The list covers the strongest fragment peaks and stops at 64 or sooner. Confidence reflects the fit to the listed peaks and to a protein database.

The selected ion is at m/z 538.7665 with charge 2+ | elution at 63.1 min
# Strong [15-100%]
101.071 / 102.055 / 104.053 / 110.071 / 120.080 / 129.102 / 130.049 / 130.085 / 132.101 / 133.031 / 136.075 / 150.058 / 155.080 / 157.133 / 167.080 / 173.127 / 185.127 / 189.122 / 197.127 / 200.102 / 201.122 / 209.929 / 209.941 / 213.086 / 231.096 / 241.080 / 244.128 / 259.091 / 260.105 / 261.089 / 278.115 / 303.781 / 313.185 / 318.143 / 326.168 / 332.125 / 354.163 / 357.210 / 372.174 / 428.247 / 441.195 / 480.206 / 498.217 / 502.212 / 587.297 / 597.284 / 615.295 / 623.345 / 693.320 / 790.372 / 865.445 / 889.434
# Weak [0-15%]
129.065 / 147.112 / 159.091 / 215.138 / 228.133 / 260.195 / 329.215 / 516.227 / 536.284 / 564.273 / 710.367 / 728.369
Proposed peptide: EEISGVLAQM [high, 99%]
Mods: none | Chemical formula: C45H77N11O17S | Monoisotopic mass: 1075.5220 Da | Precursor error: -3.3 ppm | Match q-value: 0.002 | Protein: 60S ribosomal protein L36 (LOC116291596, A0A6P8HDY7) | Neutral mass: 1075.518 Da
Peak identities:
imm Q 101.071
a1+ 102.055
imm M 104.053
y1+ 150.058
a2+ 231.096
b2-H2O+ 241.080
internal-SGV 244.128
b2+ 259.091
y2-H2O+ 260.105
y2-NH3+ 261.089
y2+ 278.115
internal-LAQ 313.185
y3-NH3+ 332.125
b3-H2O+ 354.163
internal-ISGV 357.210
b3+ 372.174
b4-H2O+ 441.195
b5-H2O+ 498.217
b5+ 516.227
a6+ 587.297
b6-H2O+ 597.284
b6+ 615.295
b7-H2O+ 710.367

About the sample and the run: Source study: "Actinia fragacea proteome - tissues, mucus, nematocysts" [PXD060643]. The analysed material came from Actinia fragacea. Recorded for this sample: extract: SDT buffer protein extract, trypsin digest. The peptides result from digestion with trypsin. Mass spectrometer: Q Exactive HF. Fragmentation method: HCD.